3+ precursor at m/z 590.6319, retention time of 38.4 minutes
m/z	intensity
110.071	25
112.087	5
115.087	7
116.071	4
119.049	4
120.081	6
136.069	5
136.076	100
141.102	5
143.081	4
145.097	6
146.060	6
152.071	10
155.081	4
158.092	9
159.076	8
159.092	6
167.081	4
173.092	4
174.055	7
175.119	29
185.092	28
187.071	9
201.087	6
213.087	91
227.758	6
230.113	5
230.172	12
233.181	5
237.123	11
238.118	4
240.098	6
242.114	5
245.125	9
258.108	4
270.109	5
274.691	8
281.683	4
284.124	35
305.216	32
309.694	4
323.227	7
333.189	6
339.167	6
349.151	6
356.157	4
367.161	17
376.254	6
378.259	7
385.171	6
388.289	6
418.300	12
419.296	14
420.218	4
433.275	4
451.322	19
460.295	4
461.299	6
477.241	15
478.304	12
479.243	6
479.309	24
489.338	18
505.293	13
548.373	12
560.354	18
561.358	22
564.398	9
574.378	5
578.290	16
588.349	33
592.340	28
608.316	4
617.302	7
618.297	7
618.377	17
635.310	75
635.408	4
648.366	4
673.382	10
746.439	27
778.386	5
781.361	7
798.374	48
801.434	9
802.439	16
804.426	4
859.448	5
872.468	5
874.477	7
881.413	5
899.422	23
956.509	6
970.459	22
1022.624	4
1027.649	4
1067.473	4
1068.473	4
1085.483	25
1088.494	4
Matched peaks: 175.119 -> y1 +R, 333.189 -> y3 +AS, 420.218 -> y4 +S, 477.241 -> y5 +G, 578.290 -> y6 +T, 635.310 -> y7 +G, 798.374 -> y8 +Y, 899.422 -> y9 +T, 970.459 -> y10 +A, 1085.483 -> y11 +D, 588.349 -> b2 +(+304.21)-PW, 158.092 -> y1-17, 245.125 -> y2-17, 617.302 -> y7-18, 881.413 -> y9-18, 1067.473 -> y11-18, 560.354 -> a2, 284.124 -> internal-PDA, 385.171 -> internal-PDAT, 112.087 -> imm. R-17, 136.076 -> imm. Y, 159.092 -> imm. W, 305.216 -> intact tag, 1068.473 -> y11-18+i
Interpretation: (+304.21)-PWPDATYGTGSASR, confident, 99%
Mods: a TMTpro tag on the N-terminus; Molecular formula: C72[13C]7H117N19[15N]2O25; Calculated monoisotopic mass: 1768.8705 Da; Explained intensity: 42%; Bonds covered: 11 of 13; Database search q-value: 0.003; Taxon: Homo sapiens; Neutral mass: 1768.874 Da

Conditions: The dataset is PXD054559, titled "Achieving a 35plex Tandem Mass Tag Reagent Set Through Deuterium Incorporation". Sample: Homo sapiens. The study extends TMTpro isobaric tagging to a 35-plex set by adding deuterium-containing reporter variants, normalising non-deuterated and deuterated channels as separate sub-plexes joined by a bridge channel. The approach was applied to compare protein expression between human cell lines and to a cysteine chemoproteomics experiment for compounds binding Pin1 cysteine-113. enzyme=trypsin. MS2 fragmentation method: HCD.